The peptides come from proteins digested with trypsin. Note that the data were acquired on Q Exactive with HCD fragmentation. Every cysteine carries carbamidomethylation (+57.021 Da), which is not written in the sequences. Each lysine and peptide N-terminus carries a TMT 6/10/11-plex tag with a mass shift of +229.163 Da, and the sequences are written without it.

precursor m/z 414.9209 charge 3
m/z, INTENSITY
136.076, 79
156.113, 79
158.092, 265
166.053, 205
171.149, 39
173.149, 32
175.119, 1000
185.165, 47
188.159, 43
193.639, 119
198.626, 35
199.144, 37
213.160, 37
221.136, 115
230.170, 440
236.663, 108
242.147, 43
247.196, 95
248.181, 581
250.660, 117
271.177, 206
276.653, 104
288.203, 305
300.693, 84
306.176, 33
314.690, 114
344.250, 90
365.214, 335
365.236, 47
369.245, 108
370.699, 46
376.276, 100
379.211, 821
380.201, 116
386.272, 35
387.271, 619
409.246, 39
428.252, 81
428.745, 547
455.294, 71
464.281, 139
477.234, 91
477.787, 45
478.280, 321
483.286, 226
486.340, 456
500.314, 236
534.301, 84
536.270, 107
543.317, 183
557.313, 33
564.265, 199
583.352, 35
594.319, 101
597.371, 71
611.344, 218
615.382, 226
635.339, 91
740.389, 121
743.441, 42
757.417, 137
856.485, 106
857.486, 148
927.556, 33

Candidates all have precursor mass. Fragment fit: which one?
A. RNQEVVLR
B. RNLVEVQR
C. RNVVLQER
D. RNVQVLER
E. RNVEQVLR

A - RNQEVVLR. Match counts for b and y ions: 17 for A, 7 for B, 7 for C, 7 for D and 12 for E.

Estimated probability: 99%
Peak assignments: y1 = 175.119; y2 = 288.203; y3 = 387.271; y4 = 486.340; y5 = 615.382; y6 = 743.441; y7 = 857.486; b1 = 386.272; b1++ = 193.639; b2 = 500.314; b2++ = 250.660; b3++ = 314.690; b4 = 757.417; b4++ = 379.211; b5 = 856.485; b5++ = 428.745; b6++ = 478.280; y1-NH3 = 158.092; y2-NH3 = 271.177; y5-H2O = 597.371; b2-NH3 = 483.286; b2-NH3++ = 242.147; b3-NH3 = 611.344; b3-NH3++ = 306.176; b4-NH3 = 740.389; b4-NH3++ = 370.699; p-NH3+++ = 409.246; int. VV-CO = 171.149; int. VL-CO = 185.165; int. VV = 199.144; int. VL = 213.160; tag ion = 230.170